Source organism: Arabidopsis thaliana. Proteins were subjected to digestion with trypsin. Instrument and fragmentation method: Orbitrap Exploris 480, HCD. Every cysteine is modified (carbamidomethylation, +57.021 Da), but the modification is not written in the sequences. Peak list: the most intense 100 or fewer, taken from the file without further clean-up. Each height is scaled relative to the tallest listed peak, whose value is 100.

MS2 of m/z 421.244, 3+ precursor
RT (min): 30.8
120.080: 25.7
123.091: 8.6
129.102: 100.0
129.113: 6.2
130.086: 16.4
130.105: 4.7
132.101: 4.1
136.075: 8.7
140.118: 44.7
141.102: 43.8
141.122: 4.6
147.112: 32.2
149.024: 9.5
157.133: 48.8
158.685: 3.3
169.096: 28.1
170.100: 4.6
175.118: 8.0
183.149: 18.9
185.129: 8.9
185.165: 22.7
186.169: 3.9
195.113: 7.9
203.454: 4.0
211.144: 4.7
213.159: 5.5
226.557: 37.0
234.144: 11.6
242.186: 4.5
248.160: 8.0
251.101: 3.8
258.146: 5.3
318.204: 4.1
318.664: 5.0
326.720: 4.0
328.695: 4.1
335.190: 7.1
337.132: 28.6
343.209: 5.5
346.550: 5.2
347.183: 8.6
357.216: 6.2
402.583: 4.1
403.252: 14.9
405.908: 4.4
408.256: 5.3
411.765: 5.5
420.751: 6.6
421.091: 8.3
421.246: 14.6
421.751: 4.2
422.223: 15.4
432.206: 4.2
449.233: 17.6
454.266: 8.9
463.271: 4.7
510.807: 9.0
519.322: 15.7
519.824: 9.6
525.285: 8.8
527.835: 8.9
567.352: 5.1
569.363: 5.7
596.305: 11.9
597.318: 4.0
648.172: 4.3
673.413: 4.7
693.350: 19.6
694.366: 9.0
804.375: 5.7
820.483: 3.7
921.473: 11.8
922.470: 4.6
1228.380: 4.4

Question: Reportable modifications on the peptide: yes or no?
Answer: Negative.

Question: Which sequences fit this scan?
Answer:
1. VIKVEPFNSTK - secure, 99%

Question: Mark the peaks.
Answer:
- 147.112: y1
- 248.160: y2
- 335.190: y3
- 449.233: y4
- 596.305: y5
- 693.350: y6
- 347.183: y6(2+)
- 921.473: y8
- 525.285: y9(2+)
- 213.159: b2
- 569.363: b5
- 129.102: y1-H2O
- 130.086: y1-NH3
- 432.206: y4-NH3
- 804.375: y7-H2O
- 185.165: a2
- 454.266: int(KVEP)
- 120.080: imm. F
- 130.105: y1-H2O M+1
- 186.169: a2 M+1
- 922.470: y8 M+1

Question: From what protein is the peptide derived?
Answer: Calcium-transporting ATPase 2, plasma membrane-type (ACA2, O81108), residues 548 to 558; it is shared, with other genes numbering 5.